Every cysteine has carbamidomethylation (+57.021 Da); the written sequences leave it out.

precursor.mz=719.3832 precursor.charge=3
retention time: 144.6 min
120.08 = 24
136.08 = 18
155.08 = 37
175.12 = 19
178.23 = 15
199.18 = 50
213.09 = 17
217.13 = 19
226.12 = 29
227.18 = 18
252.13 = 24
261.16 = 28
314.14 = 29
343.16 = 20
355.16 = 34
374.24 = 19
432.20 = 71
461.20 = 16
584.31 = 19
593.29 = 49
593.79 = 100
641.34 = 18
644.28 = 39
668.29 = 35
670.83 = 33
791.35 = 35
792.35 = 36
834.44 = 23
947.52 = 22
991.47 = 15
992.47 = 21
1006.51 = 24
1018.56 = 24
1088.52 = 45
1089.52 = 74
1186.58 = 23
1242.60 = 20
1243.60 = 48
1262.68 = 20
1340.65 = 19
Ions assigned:
- y2 +NK, 261.16
- y3 +L, 374.24
- y6 +W(diox)EI, 834.44
- y7 +L, 947.52
- y8 +A, 1018.56
- y10 +PF, 1262.68
- b2 +IL, 227.18
- a2, 199.18
- Imm-F, 120.08
Leading candidate: ILPDTPQEPFALW(diox)EILNK, tentative

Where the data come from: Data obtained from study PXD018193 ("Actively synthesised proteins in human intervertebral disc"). The analysed material came from Homo sapiens. The sample: material: annulus fibrosus; clinical group: adolescent idiopathic scoliosis (young, non-degenerated); treatment: ex vivo explant culture with heavy arginine and lysine in hypoxia (1% oxygen); time: 7 days; medium: arginine- and lysine-free alpha-MEM with 10% dialysed FBS, Arg6 and Lys4. Digestion enzyme: trypsin. Instrument: Orbitrap Fusion Lumos; fragmentation: HCD.